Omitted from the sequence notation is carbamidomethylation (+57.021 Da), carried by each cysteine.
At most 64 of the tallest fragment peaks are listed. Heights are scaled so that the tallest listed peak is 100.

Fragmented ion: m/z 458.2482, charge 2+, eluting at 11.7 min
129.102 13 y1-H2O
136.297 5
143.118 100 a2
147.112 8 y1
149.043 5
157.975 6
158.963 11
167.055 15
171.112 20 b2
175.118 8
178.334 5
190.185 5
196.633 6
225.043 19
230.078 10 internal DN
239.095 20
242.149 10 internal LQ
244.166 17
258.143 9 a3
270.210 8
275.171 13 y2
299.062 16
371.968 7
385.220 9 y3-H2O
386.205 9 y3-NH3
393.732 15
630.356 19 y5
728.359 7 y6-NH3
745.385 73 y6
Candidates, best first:
- AVDNLQQK | 95%
Modifications: none; Calculated mass: 914.4821 Da; Precursor mass error: -0.3 ppm; Share of listed intensity explained: 64%; Bond coverage: 4 of 7

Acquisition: Sample: Vibrio cholerae O1 biovar El Tor str. N16961. Recorded for this sample: strain: N16961; material: membrane fraction; fraction: gel band 10. Proteolysis was carried out with trypsin. The instrument used was Orbitrap Fusion Lumos.